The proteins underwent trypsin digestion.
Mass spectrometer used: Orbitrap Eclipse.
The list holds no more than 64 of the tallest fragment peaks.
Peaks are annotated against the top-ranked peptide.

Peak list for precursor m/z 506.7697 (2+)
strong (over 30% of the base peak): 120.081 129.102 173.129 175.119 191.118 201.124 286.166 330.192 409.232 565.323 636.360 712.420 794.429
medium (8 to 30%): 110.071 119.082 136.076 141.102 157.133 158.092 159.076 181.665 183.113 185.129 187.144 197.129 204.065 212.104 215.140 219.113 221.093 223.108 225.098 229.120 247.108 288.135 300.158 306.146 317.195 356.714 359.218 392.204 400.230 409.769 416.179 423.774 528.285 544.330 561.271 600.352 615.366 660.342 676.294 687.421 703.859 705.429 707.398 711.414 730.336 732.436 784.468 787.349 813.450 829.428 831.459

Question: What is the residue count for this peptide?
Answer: Residues: 10.

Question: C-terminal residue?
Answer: It is arginine (R).

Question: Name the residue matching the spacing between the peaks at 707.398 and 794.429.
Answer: That is a gap of 87.031, so it matches serine (S) (residue mass 87.032).

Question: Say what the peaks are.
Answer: y1 175.119; y3 409.232; y5 565.323; y6 636.360; y7 707.398; y8 794.429; b2 219.113; b3 306.146; y1-NH3 158.092; y3-NH3 392.204; b3-H2O 288.135; a2 191.118; H immonium 110.071; F immonium 120.081

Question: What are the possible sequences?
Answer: AFSAAGVPHR (prob. 99%)

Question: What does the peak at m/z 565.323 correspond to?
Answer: m/z 565.323 is identified as y5, representing the last 5 residues (GVPHR), charge 1+.

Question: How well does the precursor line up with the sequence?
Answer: Taking 506.7698 as the calculated m/z, the error equals -0.2 ppm.

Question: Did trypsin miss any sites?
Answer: Missed sites: 0.

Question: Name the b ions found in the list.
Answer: b2 and b3.